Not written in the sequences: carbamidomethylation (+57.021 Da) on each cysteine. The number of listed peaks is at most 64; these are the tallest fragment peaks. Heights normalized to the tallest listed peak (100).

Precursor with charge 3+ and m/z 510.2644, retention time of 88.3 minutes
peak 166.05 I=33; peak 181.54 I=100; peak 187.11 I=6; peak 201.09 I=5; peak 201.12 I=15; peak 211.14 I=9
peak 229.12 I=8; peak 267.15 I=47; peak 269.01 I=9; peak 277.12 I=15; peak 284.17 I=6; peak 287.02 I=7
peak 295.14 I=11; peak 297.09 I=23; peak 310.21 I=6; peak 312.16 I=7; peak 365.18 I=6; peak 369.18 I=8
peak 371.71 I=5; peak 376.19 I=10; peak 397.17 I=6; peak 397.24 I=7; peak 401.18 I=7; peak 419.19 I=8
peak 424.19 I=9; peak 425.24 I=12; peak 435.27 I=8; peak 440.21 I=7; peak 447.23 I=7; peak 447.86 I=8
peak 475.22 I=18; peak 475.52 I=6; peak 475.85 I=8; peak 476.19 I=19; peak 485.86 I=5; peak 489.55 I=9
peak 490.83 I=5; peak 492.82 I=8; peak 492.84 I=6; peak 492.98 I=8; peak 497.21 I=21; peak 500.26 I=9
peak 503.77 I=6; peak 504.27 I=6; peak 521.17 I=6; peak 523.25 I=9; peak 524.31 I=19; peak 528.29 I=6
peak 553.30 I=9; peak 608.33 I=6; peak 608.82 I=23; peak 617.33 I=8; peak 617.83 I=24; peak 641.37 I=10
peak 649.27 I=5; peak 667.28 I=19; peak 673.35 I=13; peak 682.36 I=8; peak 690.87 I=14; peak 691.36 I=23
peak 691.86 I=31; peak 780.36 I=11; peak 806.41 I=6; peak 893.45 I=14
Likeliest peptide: FFEVILIDPFHK + an aluminium ion in place of three protons (+23.958 Da) (site open)
Chance of being right: 0.90
Source protein: Large ribosomal subunit protein eL15 (RPL15, P61313)
Position in protein: 129-140
Organism: Homo sapiens
Measured neutral mass: 1527.771 Da
What each peak is: 284.17 y2, 528.29 y4, 667.28 y5, 780.36 y6, 893.45 y7, 447.23 y7++, 503.77 y8++, 553.30 y9++, 617.83 y10++, 691.36 y11++, 295.14 b2, 424.19 b3, 523.25 b4, 649.27 y5-H2O, 608.82 y10-H2O++, 682.36 y11-H2O++, 267.15 a2, 376.19 internal FEV, 521.17 internal D[+23.9581]PFH, 504.27 y8++ isotope, 691.86 y11++ isotope

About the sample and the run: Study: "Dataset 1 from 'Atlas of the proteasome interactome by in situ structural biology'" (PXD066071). Taxon: Homo sapiens. In situ photo-crosslinking (SDA, UV) of HCT116 cells with a tagged proteasome subunit, followed by pull-down and crosslinking mass spectrometry to map proteasome interactions. These runs are size-exclusion fractions of enriched crosslinked peptides from the 26S proteasome, measured with a BoxCar method. Conditions of this sample: treatment: in situ SDA crosslinking with UV; fraction: SEC fraction 9. The protease used was trypsin. Acquired on Orbitrap Eclipse.